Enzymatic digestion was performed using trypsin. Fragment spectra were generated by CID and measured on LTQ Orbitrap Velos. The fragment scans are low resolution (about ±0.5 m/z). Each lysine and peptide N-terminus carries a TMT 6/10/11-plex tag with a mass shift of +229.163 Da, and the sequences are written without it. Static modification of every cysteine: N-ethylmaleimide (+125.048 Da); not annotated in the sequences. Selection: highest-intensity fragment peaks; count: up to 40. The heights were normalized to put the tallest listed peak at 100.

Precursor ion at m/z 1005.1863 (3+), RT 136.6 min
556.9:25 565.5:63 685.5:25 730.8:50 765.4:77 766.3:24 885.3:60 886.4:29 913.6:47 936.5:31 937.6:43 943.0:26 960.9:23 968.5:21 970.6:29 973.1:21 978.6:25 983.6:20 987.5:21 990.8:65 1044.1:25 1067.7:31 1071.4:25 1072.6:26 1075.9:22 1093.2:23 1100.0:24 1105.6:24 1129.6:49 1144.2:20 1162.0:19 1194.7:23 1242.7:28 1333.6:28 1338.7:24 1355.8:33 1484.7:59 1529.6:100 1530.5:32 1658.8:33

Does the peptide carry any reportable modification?
No, there is none to report.

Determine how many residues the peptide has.
22 residues in total.

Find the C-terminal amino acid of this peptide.
Arginine (R)

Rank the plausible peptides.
{"VIQDSNNELLEPVCHQLFELYR": 0.99}

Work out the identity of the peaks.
[(1529.6, "y(11)"), (765.4, "y(11)²⁺"), (565.5, "b(8)²⁺"), (1484.7, "b(11)"), (1129.6, "b(8)"), (1355.8, "b(10)"), (1658.8, "y(12)"), (1530.5, "y(11) iso1"), (1242.7, "b(9)"), (1333.6, "y(9)"), (943.0, "y(14)²⁺"), (685.5, "b(4)"), (1105.6, "y(8)"), (1338.7, "b(20)²⁺ or b(10)-NH3"), (968.5, "y(7)"), (1144.2, "b(17)²⁺")]

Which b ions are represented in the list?
b4, b8, b9, b10, b11 and b17.